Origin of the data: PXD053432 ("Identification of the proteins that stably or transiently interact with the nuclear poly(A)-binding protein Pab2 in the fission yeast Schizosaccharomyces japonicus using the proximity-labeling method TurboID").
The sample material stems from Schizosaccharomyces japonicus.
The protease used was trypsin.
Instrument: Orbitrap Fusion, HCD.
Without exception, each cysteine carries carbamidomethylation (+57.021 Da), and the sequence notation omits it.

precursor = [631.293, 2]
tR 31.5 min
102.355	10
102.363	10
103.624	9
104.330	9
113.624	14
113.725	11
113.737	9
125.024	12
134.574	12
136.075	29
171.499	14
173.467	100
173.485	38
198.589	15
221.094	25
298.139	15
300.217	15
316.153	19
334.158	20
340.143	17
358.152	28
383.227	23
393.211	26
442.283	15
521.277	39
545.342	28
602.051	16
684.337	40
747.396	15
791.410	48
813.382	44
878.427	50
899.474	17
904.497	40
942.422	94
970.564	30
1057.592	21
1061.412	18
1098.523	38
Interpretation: YGVEEYM(ox)NIK
Reliability: high
PTMs: oxidation on M7
Formula: C56H84N12O19S
Calculated monoisotopic mass: 1260.5696 Da
Order not shown by the fragments: M7-K10
Assigned peaks: 136.075: imm Y | 221.094: b2 | 334.158: y5-NH3^2 | 521.277: y4 | 684.337: y5 | 813.382: y6 | 878.427: y7-CH4SO | 942.422: y7 | 1098.523: y9